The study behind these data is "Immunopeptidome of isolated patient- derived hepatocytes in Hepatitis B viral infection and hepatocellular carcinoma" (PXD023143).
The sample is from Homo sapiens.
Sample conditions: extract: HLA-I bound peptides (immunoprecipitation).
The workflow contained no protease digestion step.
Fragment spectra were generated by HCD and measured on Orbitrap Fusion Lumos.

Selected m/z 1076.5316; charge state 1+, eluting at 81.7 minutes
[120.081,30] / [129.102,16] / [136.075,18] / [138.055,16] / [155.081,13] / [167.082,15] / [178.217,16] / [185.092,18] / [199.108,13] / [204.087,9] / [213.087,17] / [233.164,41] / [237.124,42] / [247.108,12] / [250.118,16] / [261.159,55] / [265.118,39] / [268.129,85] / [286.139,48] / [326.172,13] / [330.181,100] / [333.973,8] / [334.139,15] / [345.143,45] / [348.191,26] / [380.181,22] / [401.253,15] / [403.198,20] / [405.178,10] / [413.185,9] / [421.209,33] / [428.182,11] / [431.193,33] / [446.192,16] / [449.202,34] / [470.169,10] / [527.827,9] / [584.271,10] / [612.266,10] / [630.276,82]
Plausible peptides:
  FLSVPSTYY 0.99
PTMs: none | Intensity explained: 48% | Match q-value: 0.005 | Protein's organism: Homo sapiens | Precursor neutral mass: 1075.524 Da
Labelled peaks:
120.081 → immonium F
136.075 → immonium Y
233.164 → a(2)
261.159 → b(2)
268.129 → int PST-H2O
286.139 → int PST
345.143 → y(2)
348.191 → b(3)
428.182 → y(3)-H2O
446.192 → y(3)
449.202 → int PSTY
612.266 → y(5)-H2O
630.276 → y(5)